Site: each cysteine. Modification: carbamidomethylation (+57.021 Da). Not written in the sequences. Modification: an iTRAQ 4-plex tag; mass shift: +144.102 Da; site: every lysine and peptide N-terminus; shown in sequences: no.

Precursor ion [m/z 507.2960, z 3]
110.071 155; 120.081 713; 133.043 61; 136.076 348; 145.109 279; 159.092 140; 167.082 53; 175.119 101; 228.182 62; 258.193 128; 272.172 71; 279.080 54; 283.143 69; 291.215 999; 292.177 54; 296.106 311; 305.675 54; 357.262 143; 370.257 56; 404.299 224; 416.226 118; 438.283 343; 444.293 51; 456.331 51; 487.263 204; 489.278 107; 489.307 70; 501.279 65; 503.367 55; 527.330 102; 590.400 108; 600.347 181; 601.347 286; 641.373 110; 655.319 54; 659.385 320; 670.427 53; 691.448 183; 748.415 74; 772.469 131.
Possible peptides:
  LVSTNLFYFK [near certain, 99%]
Monoisotopic mass: 1518.8690 Da | Error: -1.9 ppm | Bonds covered: 8 of 9 | Source protein: Maestro heat-like repeat-containing protein family member 1 (Mroh1, E0CZ22) | Order not shown by the fragments: T4-N5
Matched peaks: 291.22 [y(1)], 120.08 [immonium F], 136.08 [immonium Y], 438.28 [y(2)], 659.39 [b(5)], 601.35 [y(3)], 145.11 [intact tag], 357.26 [b(2)], 772.47 [b(6)], 258.19 [b(1)], 641.37 [b(5)-H2O], 527.33 [b(4)-H2O], 748.42 [y(4)], 444.29 [b(3)]

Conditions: Sample source (organism): Mus musculus. The sample: material: sperm; itraq mix: Cmtm4 knockout and wild type. Enzyme used for proteolysis: trypsin. These spectra were measured on Q Exactive.